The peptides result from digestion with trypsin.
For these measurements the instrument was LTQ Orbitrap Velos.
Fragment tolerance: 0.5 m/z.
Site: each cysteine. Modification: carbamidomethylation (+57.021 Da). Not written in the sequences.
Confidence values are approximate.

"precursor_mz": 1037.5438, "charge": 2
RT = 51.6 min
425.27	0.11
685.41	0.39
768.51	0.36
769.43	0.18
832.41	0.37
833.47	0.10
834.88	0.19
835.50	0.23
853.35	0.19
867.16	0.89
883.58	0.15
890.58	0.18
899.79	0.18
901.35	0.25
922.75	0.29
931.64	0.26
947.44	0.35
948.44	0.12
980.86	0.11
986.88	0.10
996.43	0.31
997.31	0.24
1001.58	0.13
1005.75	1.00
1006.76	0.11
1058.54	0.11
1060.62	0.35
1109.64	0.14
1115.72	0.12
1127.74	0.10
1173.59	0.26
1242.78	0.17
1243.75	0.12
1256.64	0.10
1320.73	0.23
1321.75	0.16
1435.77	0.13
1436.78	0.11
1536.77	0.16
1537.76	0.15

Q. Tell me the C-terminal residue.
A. Arginine (R)

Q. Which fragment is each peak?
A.
425.27  y3
685.41  y5
832.41  y6
833.47  y6 13C
867.16  y14^2+
901.35  b8
931.64  y15^2+
947.44  y7
948.44  y7 13C
1060.62  y8
1109.64  b10-H2O
1127.74  b10
1173.59  y9
1242.78  b11
1243.75  b11 13C
1320.73  y10
1321.75  y10 13C
1435.77  y11
1436.78  y11 13C
1536.77  y12
1537.76  y12 13C

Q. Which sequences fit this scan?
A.
#1 LVEPVTDFLLDM(+15.99)PYHIR [99%]

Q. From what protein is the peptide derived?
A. Platelet-derived growth factor receptor beta (PDGFRB, P09619), residues 257 to 273.

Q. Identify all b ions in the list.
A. b8, b10 and b11.

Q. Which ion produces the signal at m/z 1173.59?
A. What appears at m/z 1173.59 is y9, namely the last 9 residues (LLDMPYHIR), charge 1+.